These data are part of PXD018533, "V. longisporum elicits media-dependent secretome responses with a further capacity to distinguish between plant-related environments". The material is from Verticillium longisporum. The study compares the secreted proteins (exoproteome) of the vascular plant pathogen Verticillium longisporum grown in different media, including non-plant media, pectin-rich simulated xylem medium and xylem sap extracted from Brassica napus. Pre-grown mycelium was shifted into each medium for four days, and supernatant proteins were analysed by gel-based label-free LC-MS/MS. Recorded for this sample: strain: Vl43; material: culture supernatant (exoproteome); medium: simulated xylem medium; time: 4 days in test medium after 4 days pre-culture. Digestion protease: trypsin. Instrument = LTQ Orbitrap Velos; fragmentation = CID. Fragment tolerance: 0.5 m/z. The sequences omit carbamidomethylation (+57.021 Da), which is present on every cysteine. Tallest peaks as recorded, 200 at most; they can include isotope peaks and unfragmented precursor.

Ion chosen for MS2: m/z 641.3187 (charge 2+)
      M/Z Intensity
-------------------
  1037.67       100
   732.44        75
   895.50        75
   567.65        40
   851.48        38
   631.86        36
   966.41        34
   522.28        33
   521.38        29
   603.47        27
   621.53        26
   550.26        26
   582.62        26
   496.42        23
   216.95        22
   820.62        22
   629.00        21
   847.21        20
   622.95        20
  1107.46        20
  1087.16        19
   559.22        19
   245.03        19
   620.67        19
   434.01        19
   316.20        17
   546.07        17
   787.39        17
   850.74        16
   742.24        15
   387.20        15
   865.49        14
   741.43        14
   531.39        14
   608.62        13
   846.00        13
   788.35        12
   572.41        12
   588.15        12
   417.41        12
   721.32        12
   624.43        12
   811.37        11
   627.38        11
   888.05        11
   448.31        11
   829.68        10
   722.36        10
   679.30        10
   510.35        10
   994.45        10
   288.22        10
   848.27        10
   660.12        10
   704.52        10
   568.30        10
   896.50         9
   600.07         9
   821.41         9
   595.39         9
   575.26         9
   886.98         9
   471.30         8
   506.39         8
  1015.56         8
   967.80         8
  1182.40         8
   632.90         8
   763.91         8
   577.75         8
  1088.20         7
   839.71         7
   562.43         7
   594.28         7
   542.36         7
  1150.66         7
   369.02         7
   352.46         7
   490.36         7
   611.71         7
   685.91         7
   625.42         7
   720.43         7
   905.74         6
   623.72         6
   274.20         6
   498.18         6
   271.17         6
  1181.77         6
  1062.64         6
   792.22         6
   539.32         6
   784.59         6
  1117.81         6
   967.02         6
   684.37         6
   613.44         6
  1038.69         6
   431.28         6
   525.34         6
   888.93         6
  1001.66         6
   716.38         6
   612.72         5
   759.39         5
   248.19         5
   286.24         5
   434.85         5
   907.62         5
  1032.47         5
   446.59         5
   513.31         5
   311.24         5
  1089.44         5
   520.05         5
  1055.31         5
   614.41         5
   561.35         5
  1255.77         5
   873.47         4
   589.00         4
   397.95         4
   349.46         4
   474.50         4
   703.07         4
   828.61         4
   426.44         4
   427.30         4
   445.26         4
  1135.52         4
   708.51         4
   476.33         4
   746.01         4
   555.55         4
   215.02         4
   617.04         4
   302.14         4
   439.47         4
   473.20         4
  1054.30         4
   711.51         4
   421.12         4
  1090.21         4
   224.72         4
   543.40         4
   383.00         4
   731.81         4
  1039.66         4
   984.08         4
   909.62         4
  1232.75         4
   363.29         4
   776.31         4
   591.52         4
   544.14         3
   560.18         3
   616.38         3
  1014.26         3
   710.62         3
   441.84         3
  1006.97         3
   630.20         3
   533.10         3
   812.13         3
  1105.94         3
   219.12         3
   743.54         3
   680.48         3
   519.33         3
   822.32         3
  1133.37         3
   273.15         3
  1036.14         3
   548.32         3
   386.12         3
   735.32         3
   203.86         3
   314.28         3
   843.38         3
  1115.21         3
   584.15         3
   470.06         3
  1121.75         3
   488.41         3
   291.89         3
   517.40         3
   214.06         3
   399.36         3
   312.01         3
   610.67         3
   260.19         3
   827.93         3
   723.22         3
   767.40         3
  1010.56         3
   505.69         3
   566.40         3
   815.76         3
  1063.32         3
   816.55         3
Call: MLAAYEWELR (prob. 0.99)
Modifications: none
Precursor error: +0.4 ppm
Share of listed intensity explained: 29%
Cleavages seen: 9 of 9
Measured neutral mass: 1280.623 Da
Cleavage: one end was not made by the enzyme
Order taken from the database: none
Peak assignments: 417.41 is y3; 603.47 is y4; 732.44 is y5; 895.50 is y6; 448.31 is y6^2; 966.41 is y7; 1037.67 is y8; 1150.66 is y9; 245.03 is b2; 316.20 is b3; 387.20 is b4; 550.26 is b5; 679.30 is b6; 865.49 is b7; 994.45 is b8; 1107.46 is b9; 288.22 is y2 or a3; 631.86 is precursor-H2O^2; 680.48 is b6 13C; 896.50 is y6 13C; 1038.69 is y8 13C